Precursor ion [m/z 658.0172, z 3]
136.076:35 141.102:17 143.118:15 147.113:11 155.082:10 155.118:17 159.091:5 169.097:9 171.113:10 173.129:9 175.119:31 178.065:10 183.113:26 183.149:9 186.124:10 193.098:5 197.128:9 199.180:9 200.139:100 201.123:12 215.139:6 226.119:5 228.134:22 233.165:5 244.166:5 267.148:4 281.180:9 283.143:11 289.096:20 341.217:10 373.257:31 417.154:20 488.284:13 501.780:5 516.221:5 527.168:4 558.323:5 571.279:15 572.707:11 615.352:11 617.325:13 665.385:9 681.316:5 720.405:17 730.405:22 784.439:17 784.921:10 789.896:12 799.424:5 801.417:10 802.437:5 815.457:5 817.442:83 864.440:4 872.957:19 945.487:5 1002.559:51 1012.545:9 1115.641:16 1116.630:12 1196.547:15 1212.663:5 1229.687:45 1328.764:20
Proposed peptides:
1) NIC(+57.02)QQVNIK(+57.02)SLEDVVR, strong
Calculated mass: 1971.0208 Da; Error: +4.6 ppm; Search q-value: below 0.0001; Organism: Homo sapiens; Stretches of unproven order: N1-I2, C3-Q4
Fragment ions:
m/z 175.119: y1
m/z 373.257: y3
m/z 488.284: y4
m/z 617.325: y5
m/z 730.405: y6
m/z 817.442: y7
m/z 1002.559: y8
m/z 501.780: y8^2
m/z 1115.641: y9
m/z 558.323: y9^2
m/z 1229.687: y10
m/z 615.352: y10^2
m/z 1328.764: y11
m/z 872.957: y14^2
m/z 228.134: b2
m/z 516.221: b4
m/z 799.424: y7-H2O
m/z 1212.663: y10-NH3
m/z 720.405: y12-NH3^2
m/z 864.440: y14-NH3^2
m/z 200.139: a2
m/z 173.129: internal SL-CO
m/z 183.113: internal SL-H2O
m/z 201.123: internal SL
m/z 289.096: internal C(+57.02)Q
m/z 417.154: internal C(+57.02)QQ

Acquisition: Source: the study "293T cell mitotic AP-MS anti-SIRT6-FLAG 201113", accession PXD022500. The sample under study is from Homo sapiens. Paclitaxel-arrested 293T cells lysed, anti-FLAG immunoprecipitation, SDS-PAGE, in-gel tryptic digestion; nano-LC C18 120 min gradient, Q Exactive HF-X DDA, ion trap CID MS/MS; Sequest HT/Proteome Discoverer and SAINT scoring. Experimental condition: strain: HEK293T; material: cells; treatment: paclitaxel (mitotic arrest); time: mitosis; medium: DMEM with 10% fetal bovine serum; extract: anti-FLAG immunoprecipitation, in-gel digest. Proteins were proteolysed with trypsin. Fragmentation = HCD.